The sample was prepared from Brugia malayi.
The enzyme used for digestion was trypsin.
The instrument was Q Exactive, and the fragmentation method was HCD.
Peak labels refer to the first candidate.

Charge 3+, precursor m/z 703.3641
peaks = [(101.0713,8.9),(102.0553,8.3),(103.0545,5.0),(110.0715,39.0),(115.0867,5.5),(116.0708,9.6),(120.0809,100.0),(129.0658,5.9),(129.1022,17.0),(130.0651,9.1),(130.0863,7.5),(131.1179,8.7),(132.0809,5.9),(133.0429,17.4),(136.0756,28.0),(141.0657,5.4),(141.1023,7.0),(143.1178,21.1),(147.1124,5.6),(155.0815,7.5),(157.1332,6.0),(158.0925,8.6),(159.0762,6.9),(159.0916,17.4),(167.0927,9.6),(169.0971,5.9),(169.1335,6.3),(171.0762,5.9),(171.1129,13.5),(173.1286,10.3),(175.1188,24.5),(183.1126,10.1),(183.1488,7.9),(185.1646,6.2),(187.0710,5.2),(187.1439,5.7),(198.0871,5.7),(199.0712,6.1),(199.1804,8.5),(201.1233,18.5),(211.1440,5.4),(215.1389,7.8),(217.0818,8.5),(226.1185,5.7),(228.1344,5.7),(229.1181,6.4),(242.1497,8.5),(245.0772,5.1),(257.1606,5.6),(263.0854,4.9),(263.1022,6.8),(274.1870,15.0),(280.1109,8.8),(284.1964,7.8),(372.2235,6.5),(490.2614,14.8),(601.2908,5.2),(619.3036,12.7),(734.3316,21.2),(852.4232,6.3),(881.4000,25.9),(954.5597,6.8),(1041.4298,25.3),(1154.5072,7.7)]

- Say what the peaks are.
  175.1188 -> y1, 274.1870 -> y2, 490.2614 -> y4, 619.3036 -> y5, 734.3316 -> y6, 881.4000 -> y7, 1041.4298 -> y8, 1154.5072 -> y9, 171.1129 -> b2, 284.1964 -> b3, 954.5597 -> b10, 158.0925 -> y1-NH3, 257.1606 -> y2-NH3, 601.2908 -> y5-H2O, 143.1178 -> a2, 141.0657 -> internal GT-H2O, 159.0762 -> internal GT, 199.0712 -> internal ES-H2O, 201.1233 -> internal EV-CO, 217.0818 -> internal ES, 229.1181 -> internal EV, 242.1497 -> internal LQ, 245.0772 -> internal DE, 263.1022 -> internal FD, 101.0713 -> imm. Q, 102.0553 -> imm. E, 120.0809 -> imm. F, 133.0429 -> imm. C(cam)

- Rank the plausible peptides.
  GILQGTSALLLC[Carbamidomethyl]FDESEVR - 99%

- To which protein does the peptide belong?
  Vinculin (Bma-deb-1, A0A0K0JS71), residues 113 to 131.